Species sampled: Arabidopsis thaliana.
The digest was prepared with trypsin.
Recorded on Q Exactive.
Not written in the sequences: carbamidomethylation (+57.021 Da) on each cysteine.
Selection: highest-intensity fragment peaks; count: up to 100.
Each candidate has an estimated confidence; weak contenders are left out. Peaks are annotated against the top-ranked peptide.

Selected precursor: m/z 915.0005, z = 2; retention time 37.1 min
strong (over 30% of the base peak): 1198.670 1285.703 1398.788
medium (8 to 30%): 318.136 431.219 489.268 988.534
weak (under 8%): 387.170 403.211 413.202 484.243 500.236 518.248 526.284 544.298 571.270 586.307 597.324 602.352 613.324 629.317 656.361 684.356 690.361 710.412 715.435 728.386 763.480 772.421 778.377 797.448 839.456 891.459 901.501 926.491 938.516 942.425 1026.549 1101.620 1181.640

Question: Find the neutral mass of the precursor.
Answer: (m/z − 1.00728) × 2 = 1827.986 Da.

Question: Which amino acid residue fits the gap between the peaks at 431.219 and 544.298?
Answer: The step is 113.079; leucine or isoleucine (L/I) has residue mass 113.084 and matches it.

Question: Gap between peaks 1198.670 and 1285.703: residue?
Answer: They sit 87.033 apart, and that matches serine (S) (residue mass 87.032).

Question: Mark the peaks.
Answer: {"489.268": "y4+", "602.352": "y5+", "715.435": "y6+", "901.501": "y8+", "988.534": "y9+", "1101.620": "y10+", "1198.670": "y11+", "1285.703": "y12+", "1398.788": "y13+", "431.219": "b4+", "544.298": "b5+", "728.386": "b7+", "1181.640": "y11-NH3+", "413.202": "b4-H2O+", "526.284": "b5-H2O+", "613.324": "b6-H2O+", "484.243": "internal PISGE", "597.324": "internal PISGEI"}

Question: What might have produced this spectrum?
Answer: TSEILSPISGEIIEVNK (confidence 99%)

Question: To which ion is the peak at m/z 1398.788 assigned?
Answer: Assignment for m/z 1398.788: y13+, i.e. the last 13 residues (LSPISGEIIEVNK), charge 1+.

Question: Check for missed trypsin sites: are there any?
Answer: None were missed.